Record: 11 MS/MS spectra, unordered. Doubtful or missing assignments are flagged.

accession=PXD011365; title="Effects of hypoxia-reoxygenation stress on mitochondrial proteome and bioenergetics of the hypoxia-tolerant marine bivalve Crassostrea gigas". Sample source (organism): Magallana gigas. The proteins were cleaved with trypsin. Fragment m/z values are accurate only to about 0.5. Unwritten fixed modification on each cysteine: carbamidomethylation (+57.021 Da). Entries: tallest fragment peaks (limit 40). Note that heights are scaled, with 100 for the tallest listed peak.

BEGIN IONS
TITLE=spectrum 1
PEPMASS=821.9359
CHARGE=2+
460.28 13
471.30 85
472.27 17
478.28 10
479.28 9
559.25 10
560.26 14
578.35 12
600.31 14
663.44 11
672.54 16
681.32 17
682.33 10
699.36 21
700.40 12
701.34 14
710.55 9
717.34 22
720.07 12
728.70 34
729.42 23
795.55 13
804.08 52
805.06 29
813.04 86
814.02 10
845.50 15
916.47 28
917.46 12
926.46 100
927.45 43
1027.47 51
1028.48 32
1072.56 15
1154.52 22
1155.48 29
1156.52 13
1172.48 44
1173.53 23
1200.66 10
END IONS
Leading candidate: not identified
Measured neutral mass: 1641.857 Da

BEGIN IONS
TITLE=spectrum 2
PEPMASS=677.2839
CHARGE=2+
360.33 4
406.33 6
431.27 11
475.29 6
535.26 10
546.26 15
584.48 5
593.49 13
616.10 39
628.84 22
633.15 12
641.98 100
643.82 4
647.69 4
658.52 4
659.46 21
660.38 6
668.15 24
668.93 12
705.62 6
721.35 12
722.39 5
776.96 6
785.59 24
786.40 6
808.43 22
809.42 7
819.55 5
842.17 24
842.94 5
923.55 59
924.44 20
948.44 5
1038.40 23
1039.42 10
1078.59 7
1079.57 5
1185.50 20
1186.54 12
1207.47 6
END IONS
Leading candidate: QDEM[Oxidation]NSSDVNAK (confidence 30%) / something else (confidence 70%)
Measured neutral mass: 1352.553 Da
Peak assignments: 431.27 -> y4, 546.26 -> y5, 616.10 -> b5-H2O, 633.15 -> y6, 668.15 -> prec-H2O 2+, 721.35 -> b6, 722.39 -> b6 iso1, 808.43 -> b7, 809.42 -> b7 iso1, 923.55 -> b8, 924.44 -> b8 iso1

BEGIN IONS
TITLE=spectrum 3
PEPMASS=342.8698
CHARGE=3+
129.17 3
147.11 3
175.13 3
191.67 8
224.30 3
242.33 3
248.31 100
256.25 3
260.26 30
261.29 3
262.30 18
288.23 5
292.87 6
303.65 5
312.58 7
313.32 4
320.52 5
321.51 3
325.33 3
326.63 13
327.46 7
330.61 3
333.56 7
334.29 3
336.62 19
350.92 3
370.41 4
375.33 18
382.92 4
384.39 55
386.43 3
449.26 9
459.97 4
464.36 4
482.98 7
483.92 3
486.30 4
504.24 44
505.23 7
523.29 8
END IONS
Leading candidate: ISSVKHDIK (confidence 70%) / something else (confidence 30%)
Measured neutral mass: 1025.588 Da
Peak assignments: 147.11 -> y1, 260.26 -> y2, 288.23 -> b3, 326.63 -> b6 2+, 375.33 -> y3, 384.39 -> b7 2+

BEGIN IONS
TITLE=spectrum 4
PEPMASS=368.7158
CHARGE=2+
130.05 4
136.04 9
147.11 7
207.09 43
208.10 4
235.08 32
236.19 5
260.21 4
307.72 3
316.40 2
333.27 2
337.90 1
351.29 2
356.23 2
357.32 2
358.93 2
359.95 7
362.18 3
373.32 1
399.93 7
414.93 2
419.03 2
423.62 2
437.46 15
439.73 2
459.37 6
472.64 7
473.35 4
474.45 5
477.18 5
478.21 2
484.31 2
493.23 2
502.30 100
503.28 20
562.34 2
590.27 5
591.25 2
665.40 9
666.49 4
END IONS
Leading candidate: no peptide assigned
Measured neutral mass: 735.417 Da

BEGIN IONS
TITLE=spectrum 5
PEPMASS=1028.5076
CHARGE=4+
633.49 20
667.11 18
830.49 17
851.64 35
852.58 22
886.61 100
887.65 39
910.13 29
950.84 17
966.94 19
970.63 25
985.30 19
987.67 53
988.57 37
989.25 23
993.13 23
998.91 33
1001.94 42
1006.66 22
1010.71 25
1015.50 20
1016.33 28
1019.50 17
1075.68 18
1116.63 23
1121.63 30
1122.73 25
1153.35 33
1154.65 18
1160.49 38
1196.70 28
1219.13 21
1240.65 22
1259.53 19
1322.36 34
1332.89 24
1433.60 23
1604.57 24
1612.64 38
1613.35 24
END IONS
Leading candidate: no peptide assigned
Measured neutral mass: 4110.001 Da

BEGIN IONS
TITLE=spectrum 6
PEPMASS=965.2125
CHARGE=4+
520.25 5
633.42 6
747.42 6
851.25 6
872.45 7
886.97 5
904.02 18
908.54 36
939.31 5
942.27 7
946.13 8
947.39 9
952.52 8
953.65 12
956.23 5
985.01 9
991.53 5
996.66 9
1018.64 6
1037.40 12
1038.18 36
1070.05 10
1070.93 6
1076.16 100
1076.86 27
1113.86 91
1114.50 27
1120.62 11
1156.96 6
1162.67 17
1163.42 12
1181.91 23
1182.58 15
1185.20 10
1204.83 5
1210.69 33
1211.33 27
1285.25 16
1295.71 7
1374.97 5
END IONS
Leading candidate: no peptide assigned
Measured neutral mass: 3856.821 Da

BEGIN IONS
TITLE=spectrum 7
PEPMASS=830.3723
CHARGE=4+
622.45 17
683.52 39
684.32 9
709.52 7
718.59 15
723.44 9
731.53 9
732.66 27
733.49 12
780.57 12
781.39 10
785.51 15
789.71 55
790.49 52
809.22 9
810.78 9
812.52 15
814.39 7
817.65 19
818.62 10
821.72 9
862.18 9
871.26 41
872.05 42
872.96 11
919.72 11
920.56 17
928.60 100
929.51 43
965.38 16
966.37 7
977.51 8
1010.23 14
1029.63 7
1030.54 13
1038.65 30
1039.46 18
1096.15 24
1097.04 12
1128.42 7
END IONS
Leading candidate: unknown
Measured neutral mass: 3317.460 Da

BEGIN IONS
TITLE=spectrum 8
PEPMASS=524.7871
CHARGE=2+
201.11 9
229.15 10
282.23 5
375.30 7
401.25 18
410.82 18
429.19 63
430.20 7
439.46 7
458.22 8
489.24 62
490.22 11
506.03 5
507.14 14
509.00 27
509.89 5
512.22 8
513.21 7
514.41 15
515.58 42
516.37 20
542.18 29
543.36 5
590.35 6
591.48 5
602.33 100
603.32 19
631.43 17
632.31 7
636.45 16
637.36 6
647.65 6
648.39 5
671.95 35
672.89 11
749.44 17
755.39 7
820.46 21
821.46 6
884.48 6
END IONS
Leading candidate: EVAFINVEK (confidence 95%)
Measured neutral mass: 1047.560 Da
Peak assignments: 201.11 -> a2, 229.15 -> b2, 282.23 -> b3-H2O, 410.82 -> y7 2+, 429.19 -> b4-H2O, 489.24 -> y4, 490.22 -> y4 iso1, 515.58 -> prec-H2O 2+, 602.33 -> y5, 603.32 -> y5 iso1, 749.44 -> y6, 755.39 -> b7-H2O, 820.46 -> y7, 821.46 -> y7 iso1, 884.48 -> b8-H2O

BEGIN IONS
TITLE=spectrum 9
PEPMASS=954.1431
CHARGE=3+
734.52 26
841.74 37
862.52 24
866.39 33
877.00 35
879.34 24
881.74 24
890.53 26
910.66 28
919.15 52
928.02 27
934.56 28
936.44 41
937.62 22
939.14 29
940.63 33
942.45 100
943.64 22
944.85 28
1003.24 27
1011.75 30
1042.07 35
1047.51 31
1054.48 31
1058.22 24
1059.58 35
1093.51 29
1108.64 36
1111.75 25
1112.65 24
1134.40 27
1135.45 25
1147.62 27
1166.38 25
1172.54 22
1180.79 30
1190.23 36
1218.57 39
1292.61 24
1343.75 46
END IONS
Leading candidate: WLNILQNLIENAQMDTTQDTTEIR (confidence 60%) / something else (confidence 40%)
Measured neutral mass: 2859.407 Da
Peak assignments: 734.52 -> y6, 841.74 -> b14 2+, 862.52 -> y7, 877.00 -> y15 2+, 940.63 -> b16-H2O 2+, 1108.64 -> b9, 1172.54 -> b20 2+, 1292.61 -> y11-H2O, 1343.75 -> b23 2+

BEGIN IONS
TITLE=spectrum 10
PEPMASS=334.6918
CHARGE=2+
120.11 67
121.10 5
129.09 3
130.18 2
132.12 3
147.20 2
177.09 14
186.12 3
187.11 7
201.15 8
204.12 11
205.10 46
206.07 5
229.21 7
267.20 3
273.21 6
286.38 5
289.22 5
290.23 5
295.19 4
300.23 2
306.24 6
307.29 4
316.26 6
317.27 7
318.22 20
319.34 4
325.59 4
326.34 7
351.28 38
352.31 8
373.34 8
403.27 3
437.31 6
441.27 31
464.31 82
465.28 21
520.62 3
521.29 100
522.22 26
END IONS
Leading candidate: unknown
Measured neutral mass: 667.369 Da

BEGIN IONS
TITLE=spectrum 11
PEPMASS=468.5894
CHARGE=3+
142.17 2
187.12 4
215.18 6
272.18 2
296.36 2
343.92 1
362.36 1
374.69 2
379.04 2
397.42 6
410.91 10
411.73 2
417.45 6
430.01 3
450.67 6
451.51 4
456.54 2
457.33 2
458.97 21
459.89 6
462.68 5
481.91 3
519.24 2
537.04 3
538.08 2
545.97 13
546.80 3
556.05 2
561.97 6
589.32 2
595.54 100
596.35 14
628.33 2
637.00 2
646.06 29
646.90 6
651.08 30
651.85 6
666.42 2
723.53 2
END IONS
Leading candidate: unknown
Measured neutral mass: 1402.746 Da